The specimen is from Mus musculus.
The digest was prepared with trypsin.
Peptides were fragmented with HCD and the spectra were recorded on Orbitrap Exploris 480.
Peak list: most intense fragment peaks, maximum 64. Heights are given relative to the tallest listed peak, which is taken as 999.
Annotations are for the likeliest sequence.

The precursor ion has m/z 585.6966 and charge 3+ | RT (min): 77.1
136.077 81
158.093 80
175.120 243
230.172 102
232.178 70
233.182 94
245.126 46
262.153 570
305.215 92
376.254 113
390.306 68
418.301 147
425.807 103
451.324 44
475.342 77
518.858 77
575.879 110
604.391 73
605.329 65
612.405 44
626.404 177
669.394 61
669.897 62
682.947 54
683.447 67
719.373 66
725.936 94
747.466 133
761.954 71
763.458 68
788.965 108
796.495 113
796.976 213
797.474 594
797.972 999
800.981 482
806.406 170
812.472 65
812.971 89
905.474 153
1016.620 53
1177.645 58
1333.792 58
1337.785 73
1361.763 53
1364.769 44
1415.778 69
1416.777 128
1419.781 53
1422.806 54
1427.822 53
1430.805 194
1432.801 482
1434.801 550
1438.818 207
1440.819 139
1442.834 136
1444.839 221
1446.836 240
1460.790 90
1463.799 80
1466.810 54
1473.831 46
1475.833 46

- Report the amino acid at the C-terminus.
  Arginine (R)

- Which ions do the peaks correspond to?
  y1 = 175.120, y2 = 262.153, y5 = 605.329, y6 = 719.373, y7 = 806.406, y8 = 905.474, y9 = 1337.785, y9²⁺ = 669.394, b1 = 418.301, b2²⁺ = 425.807, b3²⁺ = 475.342, b4²⁺ = 518.858, b5²⁺ = 575.879, b6²⁺ = 626.404, b7²⁺ = 682.947, b8²⁺ = 747.466, y1-NH3 = 158.093, y2-NH3 = 245.126, a1 = 390.306, tag ion = 305.215, y9²⁺ isotope = 669.897, b7²⁺ isotope = 683.447

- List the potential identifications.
  [TMTpro]-IK[TMTpro]VSNTLESR (confident, 99%)

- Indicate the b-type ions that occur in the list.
  b1, b2, b3, b4, b5, b6, b7 and b8.

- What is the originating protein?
  V-type proton ATPase subunit E 1 (Atp6v1e1, P50518), residues 190 to 199 (shared; other genes: 1).